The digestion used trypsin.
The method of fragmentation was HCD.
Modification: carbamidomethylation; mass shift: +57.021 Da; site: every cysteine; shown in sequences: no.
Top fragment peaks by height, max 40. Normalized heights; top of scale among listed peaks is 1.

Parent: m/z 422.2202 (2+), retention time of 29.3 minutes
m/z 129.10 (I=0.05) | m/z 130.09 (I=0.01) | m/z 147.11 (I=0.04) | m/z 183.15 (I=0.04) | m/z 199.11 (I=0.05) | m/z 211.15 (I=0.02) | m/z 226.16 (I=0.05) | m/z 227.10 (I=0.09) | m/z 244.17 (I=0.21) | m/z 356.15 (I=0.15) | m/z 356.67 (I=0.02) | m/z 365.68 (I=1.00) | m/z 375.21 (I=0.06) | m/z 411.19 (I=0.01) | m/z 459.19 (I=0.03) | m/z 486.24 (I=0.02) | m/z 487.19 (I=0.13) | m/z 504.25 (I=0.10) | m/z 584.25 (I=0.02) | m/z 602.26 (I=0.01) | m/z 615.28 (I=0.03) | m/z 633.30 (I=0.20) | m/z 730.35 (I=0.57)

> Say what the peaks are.
y1 147.11, y2 244.17, y3 375.21, y4 504.25, y5 633.30, y6 730.35, y6^2 365.68, b2 211.15, y1-H2O 129.10, y1-NH3 130.09, y2-H2O 226.16, y4-H2O 486.24, y5-H2O 615.28, y6-H2O^2 356.67, a2 183.15, int(PE-CO) 199.11, int(PE) 227.10, int(PEE) 356.15, int(PEEM) 487.19, int(PEEMP) 584.25

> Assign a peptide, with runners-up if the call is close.
IPEEMPK [0.99]

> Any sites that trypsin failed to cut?
No missed cleavages.

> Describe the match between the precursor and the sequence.
Calculation gives m/z 422.2177, hence an error of +6.0 ppm.

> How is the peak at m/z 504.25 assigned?
m/z 504.25: y4, the last 4 residues (EMPK), charge 1+.

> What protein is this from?
Protocadherin gamma-B4 (PCDHGB4, Q9UN71), residues 37 to 43; the same sequence is also encoded elsewhere (other genes: 1).